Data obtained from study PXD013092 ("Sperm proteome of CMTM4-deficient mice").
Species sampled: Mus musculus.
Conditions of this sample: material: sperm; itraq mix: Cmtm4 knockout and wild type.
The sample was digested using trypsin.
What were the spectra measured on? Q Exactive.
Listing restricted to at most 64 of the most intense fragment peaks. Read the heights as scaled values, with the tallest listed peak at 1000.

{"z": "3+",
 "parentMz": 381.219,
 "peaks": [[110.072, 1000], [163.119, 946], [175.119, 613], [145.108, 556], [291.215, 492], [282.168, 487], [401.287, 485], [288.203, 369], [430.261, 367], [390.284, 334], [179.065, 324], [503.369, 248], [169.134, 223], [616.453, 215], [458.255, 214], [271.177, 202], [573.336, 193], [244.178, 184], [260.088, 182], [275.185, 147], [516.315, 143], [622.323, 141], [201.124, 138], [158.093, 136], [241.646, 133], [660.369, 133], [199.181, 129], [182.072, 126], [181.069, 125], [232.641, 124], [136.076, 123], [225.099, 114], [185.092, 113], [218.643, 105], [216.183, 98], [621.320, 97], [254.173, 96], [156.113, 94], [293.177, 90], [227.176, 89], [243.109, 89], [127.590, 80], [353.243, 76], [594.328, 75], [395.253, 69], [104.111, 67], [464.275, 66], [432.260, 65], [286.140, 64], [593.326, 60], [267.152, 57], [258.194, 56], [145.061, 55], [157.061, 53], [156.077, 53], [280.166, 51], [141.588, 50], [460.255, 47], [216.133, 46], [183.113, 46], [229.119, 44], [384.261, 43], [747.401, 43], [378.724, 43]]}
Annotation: 175.12 is y1 +R | 288.20 is y2 +L | 401.29 is y3 +L | 516.32 is y4 +D | 573.34 is y5 +G | 660.37 is y6 +S | 747.40 is y7 +S | 282.17 is b1 +[iTRAQ4plex]-H | 141.59 is b1^2 | 395.25 is b2 +L | 241.65 is b3^2 +S | 158.09 is y1-NH3 | 271.18 is y2-NH3 | 384.26 is y3-NH3 | 464.28 is b3-H2O | 232.64 is b3-H2O^2 | 254.17 is a1 | 260.09 is SGD internal | 286.14 is GDL internal | 110.07 is imm. H | 145.11 is intact tag
Candidate sequences:
#1 [iTRAQ4plex]-HLSSGDLLR | very high
Modifications: an iTRAQ 4-plex tag on the N-terminus; Calculated mass: 1140.6373 Da; From protein: GTP:AMP phosphotransferase AK3, mitochondrial (Ak3, Q9WTP7); Location: 35-43; Organism: Mus musculus; Order not fixed by the main ion series: none